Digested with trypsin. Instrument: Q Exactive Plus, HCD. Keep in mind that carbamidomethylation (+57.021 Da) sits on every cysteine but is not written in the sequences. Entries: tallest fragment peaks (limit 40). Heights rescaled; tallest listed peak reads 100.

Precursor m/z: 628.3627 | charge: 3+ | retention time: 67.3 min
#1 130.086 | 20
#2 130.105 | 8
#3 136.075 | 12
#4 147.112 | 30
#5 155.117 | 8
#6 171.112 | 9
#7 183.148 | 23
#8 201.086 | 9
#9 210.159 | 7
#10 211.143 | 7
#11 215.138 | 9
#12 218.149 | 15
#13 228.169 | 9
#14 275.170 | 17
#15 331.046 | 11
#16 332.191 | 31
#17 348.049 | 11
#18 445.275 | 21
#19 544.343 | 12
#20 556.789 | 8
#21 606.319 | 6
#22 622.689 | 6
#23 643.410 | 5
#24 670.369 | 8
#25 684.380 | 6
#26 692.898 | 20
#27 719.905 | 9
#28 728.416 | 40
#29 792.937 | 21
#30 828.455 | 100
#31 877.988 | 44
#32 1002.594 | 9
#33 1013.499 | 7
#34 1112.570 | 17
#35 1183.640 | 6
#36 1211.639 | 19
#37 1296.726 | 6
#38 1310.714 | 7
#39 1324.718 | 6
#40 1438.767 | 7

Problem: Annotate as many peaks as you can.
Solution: [(147.11, "y1"), (218.15, "y2"), (275.17, "y3"), (332.19, "y4"), (445.28, "y5"), (544.34, "y6"), (643.41, "y7"), (1002.59, "y10"), (692.90, "y13²⁺"), (728.42, "y14²⁺"), (792.94, "y15²⁺"), (828.46, "y16²⁺"), (877.99, "y17²⁺"), (228.17, "b2"), (670.37, "b12²⁺"), (719.91, "b13²⁺"), (130.09, "y1-NH3"), (684.38, "y13-NH3²⁺"), (210.16, "b2-H2O"), (211.14, "b2-NH3"), (622.69, "prec-NH3³⁺"), (171.11, "internal VA"), (201.09, "internal AE"), (136.08, "imm(Y)")]

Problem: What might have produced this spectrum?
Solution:
* KVAEAPERPYVVVLGGAK [almost certain, 99%]